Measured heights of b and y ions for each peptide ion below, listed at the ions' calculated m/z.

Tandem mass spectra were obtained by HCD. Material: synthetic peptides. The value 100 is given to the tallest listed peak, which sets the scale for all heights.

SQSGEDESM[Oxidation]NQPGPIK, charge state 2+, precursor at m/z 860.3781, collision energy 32
mz:511.324 int:100.0 = y_5
mz:216.098 int:44.0 = b_2
mz:987.493 int:23.0 = y_9
mz:1504.658 int:21.0 = y_14
mz:1231.562 int:17.0 = y_11
mz:414.271 int:12.0 = y_4
mz:1116.535 int:12.0 = y_10
mz:303.130 int:11.0 = b_3
mz:753.425 int:11.0 = y_7
mz:1417.626 int:11.0 = y_13
mz:357.250 int:10.0 = y_3
mz:900.461 int:9.0 = y_8
mz:147.113 int:8.0 = y_1
mz:639.382 int:5.0 = y_6
mz:1360.605 int:4.0 = y_12
mz:489.194 int:3.0 = b_5
mz:604.221 int:3.0 = b_6
mz:360.151 int:2.0 = b_4
mz:733.263 int:2.0 = b_7
mz:752.833 int:2.0 = y_14++
mz:1081.374 int:2.0 = b_10
mz:1209.432 int:2.0 = b_11
mz:260.197 int:1.0 = y_2
mz:820.296 int:1.0 = b_8

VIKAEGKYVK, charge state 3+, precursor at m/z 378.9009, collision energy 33
mz:794.441 int:100.0 = y_7
mz:461.771 int:76.0 = y_8++
mz:147.113 int:55.0 = y_1
mz:409.245 int:35.0 = y_3
mz:594.361 int:30.0 = y_5
mz:723.404 int:30.0 = y_6
mz:246.181 int:22.0 = y_2
mz:518.313 int:14.0 = y_9++
mz:397.724 int:10.0 = y_7++
mz:922.536 int:10.0 = y_8
mz:297.684 int:9.0 = y_5++
mz:213.160 int:8.0 = b_2
mz:537.340 int:5.0 = y_4
mz:412.292 int:4.0 = b_4
mz:445.261 int:4.0 = b_8++
mz:889.514 int:3.0 = b_8
mz:541.334 int:2.0 = b_5
mz:726.451 int:2.0 = b_7
mz:205.126 int:1.0 = y_3++
mz:362.205 int:1.0 = y_6++

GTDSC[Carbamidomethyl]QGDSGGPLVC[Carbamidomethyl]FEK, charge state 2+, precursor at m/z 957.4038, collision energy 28
mz:583.254 int:100.0 = y_4
mz:1265.583 int:63.0 = y_12
mz:1093.535 int:36.0 = y_10
mz:1006.503 int:30.0 = y_9
mz:682.323 int:24.0 = y_5
mz:892.460 int:23.0 = y_7
mz:423.224 int:18.0 = y_3
mz:949.481 int:18.0 = y_8
mz:1393.642 int:17.0 = y_13
mz:1208.562 int:14.0 = y_11
mz:276.155 int:10.0 = y_2
mz:361.135 int:9.0 = b_4
mz:521.166 int:9.0 = b_5
mz:777.340 int:8.0 = y_14++
mz:1331.553 int:8.0 = b_14
mz:147.113 int:7.0 = y_1
mz:649.225 int:7.0 = b_6
mz:1553.672 int:6.0 = y_14
mz:821.273 int:5.0 = b_8
mz:1232.485 int:4.0 = b_13
mz:159.076 int:3.0 = b_2
mz:274.103 int:3.0 = b_3
mz:697.324 int:3.0 = y_13++
mz:706.246 int:3.0 = b_7
mz:908.305 int:3.0 = b_9
mz:1022.348 int:3.0 = b_11
mz:795.407 int:2.0 = y_6
mz:820.856 int:2.0 = y_15++
mz:965.327 int:2.0 = b_10
mz:878.369 int:1.0 = y_16++
mz:1491.584 int:1.0 = b_15

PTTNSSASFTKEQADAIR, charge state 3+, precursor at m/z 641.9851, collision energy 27
mz:863.424 int:100.0 = y_16++
mz:913.948 int:48.0 = y_17++
mz:812.900 int:30.0 = y_15++
mz:199.108 int:24.0 = b_2
mz:802.405 int:21.0 = y_7
mz:712.362 int:19.0 = y_13++
mz:755.878 int:19.0 = y_14++
mz:673.363 int:13.0 = y_6
mz:359.240 int:11.0 = y_3
mz:633.328 int:11.0 = y_11++
mz:545.304 int:10.0 = y_5
mz:668.846 int:8.0 = y_12++
mz:465.754 int:7.0 = y_8++
mz:783.358 int:7.0 = b_15++
mz:474.267 int:6.0 = y_4
mz:626.296 int:6.0 = b_12++
mz:414.198 int:5.0 = b_4
mz:516.278 int:5.0 = y_9++
mz:589.812 int:5.0 = y_10++
mz:930.500 int:5.0 = y_8
mz:1031.548 int:5.0 = y_9
mz:175.119 int:4.0 = y_1
mz:893.400 int:3.0 = b_9
mz:994.448 int:3.0 = b_10
mz:300.155 int:2.0 = b_3
mz:501.230 int:2.0 = b_5
mz:659.299 int:1.0 = b_7
mz:690.326 int:1.0 = b_13++
mz:746.332 int:1.0 = b_8
mz:875.418 int:1.0 = b_17++

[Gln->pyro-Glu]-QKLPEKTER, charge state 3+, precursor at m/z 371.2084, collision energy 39
mz:405.209 int:100.0 = y_3
mz:240.134 int:85.0 = b_2
mz:175.119 int:80.0 = y_1
mz:533.304 int:79.0 = y_4
mz:662.347 int:67.0 = y_5
mz:353.218 int:52.0 = b_3
mz:304.162 int:31.0 = y_2
mz:380.203 int:29.0 = y_6++
mz:759.400 int:13.0 = y_6
mz:450.271 int:6.0 = b_4

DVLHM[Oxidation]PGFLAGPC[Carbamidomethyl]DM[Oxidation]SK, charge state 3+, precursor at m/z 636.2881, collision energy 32
mz:913.424 int:100.0 = b_8
mz:810.312 int:96.0 = y_7
mz:377.149 int:90.0 = y_6++
mz:881.349 int:70.0 = y_8
mz:612.281 int:66.0 = b_5
mz:753.291 int:66.0 = y_6
mz:405.660 int:53.0 = y_7++
mz:766.355 int:39.0 = b_7
mz:656.238 int:32.0 = y_5
mz:457.215 int:29.0 = b_8++
mz:465.246 int:25.0 = b_4
mz:383.681 int:24.0 = b_7++
mz:1026.508 int:19.0 = b_9
mz:496.207 int:16.0 = y_4
mz:381.180 int:14.0 = y_3
mz:215.103 int:11.0 = b_2
mz:147.113 int:10.0 = y_1
mz:441.178 int:9.0 = y_8++
mz:513.758 int:9.0 = b_9++
mz:549.276 int:9.0 = b_10++
mz:994.433 int:8.0 = y_9
mz:1097.545 int:7.0 = b_10
mz:234.145 int:6.0 = y_2
mz:1154.566 int:3.0 = b_11
mz:1295.576 int:3.0 = y_12
mz:306.644 int:2.0 = b_5++
mz:328.187 int:2.0 = b_3
mz:497.720 int:2.0 = y_9++
mz:577.787 int:2.0 = b_11++
mz:626.313 int:2.0 = b_12++
mz:896.415 int:2.0 = y_16++

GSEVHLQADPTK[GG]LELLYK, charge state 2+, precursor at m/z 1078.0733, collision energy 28
mz:937.437 int:100.0 = b_9
mz:1218.709 int:82.0 = y_9
mz:623.315 int:76.0 = b_6
mz:891.991 int:64.0 = y_14++
mz:510.231 int:61.0 = b_5
mz:751.373 int:48.0 = b_7
mz:310.176 int:38.0 = y_2
mz:822.410 int:36.0 = b_8
mz:1532.832 int:32.0 = y_12
mz:1404.773 int:31.0 = y_11
mz:1333.736 int:26.0 = y_10
mz:423.260 int:24.0 = y_3
mz:941.525 int:22.0 = y_15++
mz:923.489 int:21.0 = b_16++
mz:536.344 int:19.0 = y_4
mz:1645.916 int:19.0 = y_13
mz:665.387 int:18.0 = y_5
mz:866.947 int:18.0 = b_15++
mz:1005.021 int:18.0 = b_17++
mz:778.471 int:14.0 = y_6
mz:274.103 int:12.0 = b_3
mz:1006.047 int:11.0 = y_16++
mz:810.405 int:10.0 = b_14++
mz:1619.802 int:10.0 = b_14
mz:1135.538 int:8.0 = b_11
mz:147.113 int:7.0 = y_1
mz:1377.676 int:7.0 = b_12
mz:1845.970 int:7.0 = b_16
mz:373.172 int:6.0 = b_4
mz:1732.886 int:6.0 = b_15
mz:1490.760 int:5.0 = b_13
mz:1782.975 int:5.0 = y_14
mz:1020.609 int:4.0 = y_7
mz:1121.656 int:3.0 = y_8

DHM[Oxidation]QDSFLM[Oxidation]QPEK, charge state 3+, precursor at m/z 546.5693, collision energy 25
mz:648.302 int:100.0 = y_5
mz:761.386 int:93.0 = y_6
mz:730.246 int:45.0 = b_6
mz:877.315 int:38.0 = b_7
mz:373.208 int:30.0 = y_3
mz:381.197 int:29.0 = y_6++
mz:908.455 int:28.0 = y_7
mz:365.627 int:27.0 = b_6++
mz:643.214 int:18.0 = b_5
mz:454.731 int:14.0 = y_7++
mz:501.267 int:12.0 = y_4
mz:322.111 int:11.0 = b_5++
mz:528.187 int:10.0 = b_4
mz:990.399 int:10.0 = b_8
mz:147.113 int:9.0 = y_1
mz:439.161 int:7.0 = b_7++
mz:569.221 int:7.0 = b_9++
mz:995.487 int:7.0 = y_8
mz:324.655 int:6.0 = y_5++
mz:495.703 int:5.0 = b_8++
mz:253.093 int:4.0 = b_2
mz:400.129 int:4.0 = b_3
mz:276.155 int:2.0 = y_2
mz:498.247 int:2.0 = y_8++
mz:1137.434 int:2.0 = b_9
mz:264.597 int:1.0 = b_4++

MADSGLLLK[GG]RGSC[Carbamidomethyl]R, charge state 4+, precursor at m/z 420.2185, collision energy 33
mz:552.309 int:100.0 = y_8++
mz:495.767 int:99.0 = y_7++
mz:680.878 int:56.0 = y_11++
mz:637.362 int:42.0 = y_10++
mz:439.225 int:31.0 = y_6++
mz:608.851 int:19.0 = y_9++
mz:738.391 int:14.0 = y_12++
mz:462.165 int:10.0 = b_5
mz:175.119 int:8.0 = y_1
mz:479.203 int:6.0 = y_4
mz:203.085 int:5.0 = b_2
mz:318.112 int:5.0 = b_3
mz:318.156 int:5.0 = y_5++
mz:672.359 int:5.0 = b_12++
mz:368.542 int:3.0 = y_8+++
mz:575.249 int:3.0 = b_6
mz:600.332 int:2.0 = b_10++

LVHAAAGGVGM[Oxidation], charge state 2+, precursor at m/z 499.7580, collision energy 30
mz:223.075 int:100.0 = y_2
mz:166.053 int:51.0 = y_1
mz:677.373 int:38.0 = b_8
mz:776.441 int:24.0 = b_9
mz:492.293 int:17.0 = b_5
mz:563.330 int:17.0 = b_6
mz:833.463 int:17.0 = b_10
mz:350.219 int:16.0 = b_3
mz:421.256 int:13.0 = b_4
mz:620.352 int:7.0 = b_7
mz:322.143 int:6.0 = y_3
mz:436.186 int:3.0 = y_5
mz:213.160 int:2.0 = b_2
mz:379.165 int:2.0 = y_4

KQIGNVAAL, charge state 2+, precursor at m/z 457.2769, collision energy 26
mz:711.415 int:100.0 = b_7
mz:640.378 int:83.0 = b_6
mz:782.452 int:71.0 = b_8
mz:203.139 int:69.0 = y_2
mz:132.102 int:65.0 = y_1
mz:356.211 int:29.0 = b_7++
mz:541.309 int:24.0 = b_5
mz:320.692 int:19.0 = b_6++
mz:370.245 int:9.0 = b_3
mz:274.176 int:5.0 = y_3
mz:391.730 int:4.0 = b_8++
mz:257.161 int:2.0 = b_2
mz:427.266 int:2.0 = b_4
mz:657.393 int:2.0 = y_7
mz:373.245 int:1.0 = y_4